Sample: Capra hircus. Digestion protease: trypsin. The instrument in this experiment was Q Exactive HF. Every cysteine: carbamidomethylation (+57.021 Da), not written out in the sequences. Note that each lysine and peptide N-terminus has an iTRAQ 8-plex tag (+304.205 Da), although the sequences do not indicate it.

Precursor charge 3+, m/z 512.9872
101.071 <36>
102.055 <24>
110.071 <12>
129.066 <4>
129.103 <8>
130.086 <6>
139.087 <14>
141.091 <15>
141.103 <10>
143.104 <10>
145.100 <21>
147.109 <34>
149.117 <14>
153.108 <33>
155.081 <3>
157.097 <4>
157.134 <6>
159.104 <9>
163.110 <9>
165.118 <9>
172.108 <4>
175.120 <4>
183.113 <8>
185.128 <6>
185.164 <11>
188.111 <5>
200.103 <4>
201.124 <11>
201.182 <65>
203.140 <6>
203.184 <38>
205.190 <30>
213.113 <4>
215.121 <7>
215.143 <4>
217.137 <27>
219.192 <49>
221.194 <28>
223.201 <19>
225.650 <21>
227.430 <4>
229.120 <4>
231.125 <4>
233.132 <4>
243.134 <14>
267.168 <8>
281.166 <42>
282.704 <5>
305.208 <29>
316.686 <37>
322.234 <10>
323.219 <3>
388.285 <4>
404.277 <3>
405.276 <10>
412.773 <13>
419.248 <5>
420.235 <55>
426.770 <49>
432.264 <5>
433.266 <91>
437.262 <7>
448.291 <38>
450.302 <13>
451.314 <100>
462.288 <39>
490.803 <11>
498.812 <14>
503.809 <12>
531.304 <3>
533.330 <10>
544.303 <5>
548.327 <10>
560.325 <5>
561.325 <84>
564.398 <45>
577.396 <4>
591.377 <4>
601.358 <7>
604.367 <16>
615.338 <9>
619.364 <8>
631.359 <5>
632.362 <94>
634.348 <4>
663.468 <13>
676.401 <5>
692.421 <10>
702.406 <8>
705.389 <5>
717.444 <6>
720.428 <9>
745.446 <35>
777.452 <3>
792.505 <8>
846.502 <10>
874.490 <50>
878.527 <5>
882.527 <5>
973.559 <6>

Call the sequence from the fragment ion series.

The precursor sits at m/z 512.9872 with charge 3+, so the neutral mass is 1535.940 Da.

y-ion series, C-terminus onward, starting at 19.018 (water plus a proton):
y1 451.314: +432.296 = K(+304.21)
y2 564.398: +113.084 = L/I
y3 663.468: +99.070 = V
y4 792.505: +129.037 = E
From the last y ion up to MH+: 744.44 = a gap that this step does not resolve

b series (read from the N-terminus; start 1.007, a proton):
b1 433.266: +432.259 = Q with the terminal +304.21
b2 561.325: +128.059 = Q
b3 632.362: +71.037 = A
b4 745.446: +113.084 = L/I
b5 874.490: +129.044 = E
b6 973.559: +99.069 = V
From the last b ion up to MH+ less water: 545.38 = possibly K(+304.21) + L/I

The peptide that matches is QQALEVIK, with a calculated mass of 1535.950 Da. Caveat: nothing in these steps tells L from I.

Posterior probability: 99%
Annotated peaks: 101.071 -> imm. Q, 102.055 -> imm. E, 282.704 -> y2++, 305.208 -> whole tag, 405.276 -> a1, 433.266 -> b1, 451.314 -> y1, 533.330 -> a2, 544.303 -> b2-NH3, 561.325 -> b2, 564.398 -> y2, 604.367 -> a3, 615.338 -> b3-NH3, 632.362 -> b3, 663.468 -> y3, 745.446 -> b4, 792.505 -> y4, 874.490 -> b5, 973.559 -> b6